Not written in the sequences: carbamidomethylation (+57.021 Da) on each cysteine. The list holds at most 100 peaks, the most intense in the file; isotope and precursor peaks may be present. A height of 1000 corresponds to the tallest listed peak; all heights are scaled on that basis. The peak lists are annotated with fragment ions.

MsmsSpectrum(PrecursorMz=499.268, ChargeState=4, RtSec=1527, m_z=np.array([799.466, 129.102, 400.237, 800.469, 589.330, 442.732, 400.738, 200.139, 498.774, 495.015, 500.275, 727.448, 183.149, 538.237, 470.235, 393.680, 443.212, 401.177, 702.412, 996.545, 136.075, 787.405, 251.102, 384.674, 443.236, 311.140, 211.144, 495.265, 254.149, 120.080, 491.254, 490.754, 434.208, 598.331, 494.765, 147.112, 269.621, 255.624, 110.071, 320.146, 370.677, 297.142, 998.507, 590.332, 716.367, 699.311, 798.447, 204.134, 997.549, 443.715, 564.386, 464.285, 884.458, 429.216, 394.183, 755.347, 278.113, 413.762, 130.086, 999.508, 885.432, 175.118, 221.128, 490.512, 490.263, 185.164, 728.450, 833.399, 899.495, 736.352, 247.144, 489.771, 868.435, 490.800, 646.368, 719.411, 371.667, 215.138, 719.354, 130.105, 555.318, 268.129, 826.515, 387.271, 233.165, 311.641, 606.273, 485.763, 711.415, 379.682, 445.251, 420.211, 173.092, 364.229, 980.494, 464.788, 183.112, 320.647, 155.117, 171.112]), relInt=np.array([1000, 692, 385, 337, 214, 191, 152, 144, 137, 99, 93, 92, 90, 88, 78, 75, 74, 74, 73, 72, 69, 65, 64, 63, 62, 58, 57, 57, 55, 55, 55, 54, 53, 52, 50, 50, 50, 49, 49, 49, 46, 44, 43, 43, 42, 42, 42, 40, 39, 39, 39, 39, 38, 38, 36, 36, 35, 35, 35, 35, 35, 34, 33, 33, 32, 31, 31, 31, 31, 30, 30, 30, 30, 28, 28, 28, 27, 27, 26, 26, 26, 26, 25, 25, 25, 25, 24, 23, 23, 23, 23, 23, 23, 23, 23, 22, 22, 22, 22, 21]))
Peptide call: no confident match
Observed mass: 1993.043 Da

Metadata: Taxonomy: Prevotella intermedia ATCC 25611 = DSM 20706. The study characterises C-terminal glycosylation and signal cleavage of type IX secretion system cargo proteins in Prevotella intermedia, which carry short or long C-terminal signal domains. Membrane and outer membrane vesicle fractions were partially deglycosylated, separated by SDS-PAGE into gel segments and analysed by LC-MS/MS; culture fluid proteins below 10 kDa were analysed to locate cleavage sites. Recorded for this sample: strain: ATCC 25611; medium: brain-heart infusion and tryptic soy broth with hemin, vitamin K and cysteine; time: 24 h growth. The protease used was trypsin. The peptides were measured on Orbitrap Fusion Lumos.